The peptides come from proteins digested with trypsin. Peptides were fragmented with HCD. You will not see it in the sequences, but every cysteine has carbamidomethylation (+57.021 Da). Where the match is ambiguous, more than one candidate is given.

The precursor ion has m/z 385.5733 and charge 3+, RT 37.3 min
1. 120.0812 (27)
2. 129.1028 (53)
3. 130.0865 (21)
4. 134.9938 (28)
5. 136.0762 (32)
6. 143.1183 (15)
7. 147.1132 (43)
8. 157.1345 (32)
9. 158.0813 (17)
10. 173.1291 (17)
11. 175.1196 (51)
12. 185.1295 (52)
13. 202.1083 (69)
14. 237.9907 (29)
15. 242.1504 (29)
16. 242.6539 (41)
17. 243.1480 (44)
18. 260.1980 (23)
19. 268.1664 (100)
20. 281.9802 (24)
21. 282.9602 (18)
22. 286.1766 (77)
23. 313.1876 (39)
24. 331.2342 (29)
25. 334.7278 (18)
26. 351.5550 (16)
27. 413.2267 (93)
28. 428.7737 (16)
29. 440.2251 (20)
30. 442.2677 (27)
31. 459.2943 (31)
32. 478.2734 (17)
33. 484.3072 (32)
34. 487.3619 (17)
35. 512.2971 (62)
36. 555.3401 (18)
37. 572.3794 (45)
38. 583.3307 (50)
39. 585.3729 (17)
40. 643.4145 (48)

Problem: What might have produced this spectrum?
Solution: [+42.0106]-NKRAALQALK
Estimated confidence: very strong
Also possible: none found

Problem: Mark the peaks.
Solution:
512.2971  b4
129.1028  y1-H2O
583.3307  b5
643.4145  y6
572.3794  y5
147.1132  y1
313.1876  int. ALQ
459.2943  y4
331.2342  y3
442.2677  y4-NH3
260.1980  y2
130.0865  y1-NH3
555.3401  a5